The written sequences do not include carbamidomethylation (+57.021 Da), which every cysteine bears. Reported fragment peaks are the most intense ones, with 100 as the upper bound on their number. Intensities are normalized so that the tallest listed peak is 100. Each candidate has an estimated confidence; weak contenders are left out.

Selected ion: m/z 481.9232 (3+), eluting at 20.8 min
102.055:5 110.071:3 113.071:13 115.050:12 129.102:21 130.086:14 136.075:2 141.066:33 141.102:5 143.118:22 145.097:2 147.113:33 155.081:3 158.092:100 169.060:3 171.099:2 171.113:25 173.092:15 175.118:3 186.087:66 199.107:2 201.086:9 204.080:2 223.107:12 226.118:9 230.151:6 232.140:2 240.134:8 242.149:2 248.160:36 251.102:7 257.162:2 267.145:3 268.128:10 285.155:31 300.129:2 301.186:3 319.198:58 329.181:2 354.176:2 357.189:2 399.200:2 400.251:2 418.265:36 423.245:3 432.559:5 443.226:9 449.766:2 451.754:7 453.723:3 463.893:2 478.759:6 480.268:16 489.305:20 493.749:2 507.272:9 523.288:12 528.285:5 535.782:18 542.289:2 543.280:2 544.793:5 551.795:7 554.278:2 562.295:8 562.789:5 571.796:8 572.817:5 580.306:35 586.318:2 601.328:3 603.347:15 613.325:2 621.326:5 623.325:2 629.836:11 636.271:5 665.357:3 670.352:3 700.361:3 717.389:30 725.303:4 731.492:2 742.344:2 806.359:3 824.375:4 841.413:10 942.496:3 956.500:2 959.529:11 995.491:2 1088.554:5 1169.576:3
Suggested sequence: NAVAEK[GG]NNAVATK (99%)
PTMs: a diglycine remnant of ubiquitin on K6
Monoisotopic mass: 1442.7478 Da
Mass error: +0.0 ppm
Share of listed intensity explained: 75%
Source protein: Outer kinetochore KNL1 complex subunit ZWINT (Zwint, Q9CQU5)
Residues: 7-19
Taxon: Mus musculus
Observed mass: 1442.748 Da
Residues the ladder does not order: none
Assignments:
immonium E	102.055
y1-H2O	129.102
y1-NH3	130.086
int AV-CO	143.118
int AT-CO	145.097
y1	147.113
int AT-H2O	155.081
a2	158.092
b2-NH3	169.060
int AV	171.113
int AT	173.092
b2	186.087
int AE	201.086
y2-H2O	230.151
int AVA	242.149
y2	248.160
a3	257.162
b3-H2O	267.145
b3-NH3	268.128
b3	285.155
int NNA	300.129
y3-H2O	301.186
y3	319.198
int K[GG]N	357.189
int NNAV	399.200
y4-H2O	400.251
y4	418.265
int AEK[GG]	443.226
y8++	480.268
y5	489.305
y9-H2O++	535.782
int VAEK[GG]	542.289
y9++	544.793
b10-H2O++	554.278
y10-NH3++	571.796
y10++	580.306
y6-NH3	586.318
y6	603.347
y11-NH3++	621.326
y11++	629.836
y12++	665.357
y7-NH3	700.361
y7	717.389
b7	841.413
y8-NH3	942.496
y8	959.529
y9	1088.554

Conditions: The sample analysed here came from Mus musculus. Experimental condition: material: macrophages; treatment: interleukin-4; extract: K-ε-GG ubiquitin remnant peptide enrichment. Digested with trypsin. Setup: Q Exactive, HCD.